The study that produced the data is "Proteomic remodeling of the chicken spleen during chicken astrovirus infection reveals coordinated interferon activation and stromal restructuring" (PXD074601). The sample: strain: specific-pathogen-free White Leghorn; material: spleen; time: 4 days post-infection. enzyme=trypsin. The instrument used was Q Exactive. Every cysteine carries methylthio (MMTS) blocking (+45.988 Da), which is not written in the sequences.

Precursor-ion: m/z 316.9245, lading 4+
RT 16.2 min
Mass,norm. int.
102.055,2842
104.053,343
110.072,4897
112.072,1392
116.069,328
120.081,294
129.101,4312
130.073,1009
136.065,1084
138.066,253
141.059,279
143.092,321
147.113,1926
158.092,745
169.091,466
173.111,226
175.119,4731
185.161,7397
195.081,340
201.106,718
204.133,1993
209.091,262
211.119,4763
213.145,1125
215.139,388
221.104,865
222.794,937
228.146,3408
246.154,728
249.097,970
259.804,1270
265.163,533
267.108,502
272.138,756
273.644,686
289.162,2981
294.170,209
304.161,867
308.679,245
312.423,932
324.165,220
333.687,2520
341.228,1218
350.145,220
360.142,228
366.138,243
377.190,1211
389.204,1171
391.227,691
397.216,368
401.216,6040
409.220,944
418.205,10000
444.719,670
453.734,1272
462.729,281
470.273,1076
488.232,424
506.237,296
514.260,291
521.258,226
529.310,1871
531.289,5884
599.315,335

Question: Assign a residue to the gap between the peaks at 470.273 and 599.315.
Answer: The spacing comes out at 129.042. That corresponds to glutamate (E), residue mass 129.043.

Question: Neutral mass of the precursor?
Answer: The calculation (m/z − 1.00728) × 4 returns 1263.669 Da.

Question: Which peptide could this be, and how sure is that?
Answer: ARLEEHKPER
Estimated probability: 99%

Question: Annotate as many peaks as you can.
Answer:
102.055,imm. E
110.072,imm. H
158.092,y1-NH3
175.119,y1
211.119,b2-NH3
222.794,y5+++
228.146,b2
304.161,y2
312.423,prec-H2O++++
333.687,y5++
341.228,b3
389.204,y6-H2O++
401.216,y3
462.729,y7++
470.273,b4
529.310,y4
599.315,b5

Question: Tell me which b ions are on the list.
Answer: b2, b3, b4 and b5.

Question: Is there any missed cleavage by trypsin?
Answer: 1 skipped, after R2.

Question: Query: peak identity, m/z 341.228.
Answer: At m/z 341.228 the ion is b3, which denotes the first 3 residues (ARL), charge 1+.

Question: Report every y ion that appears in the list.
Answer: y1, y2, y3, y4, y5 and y7.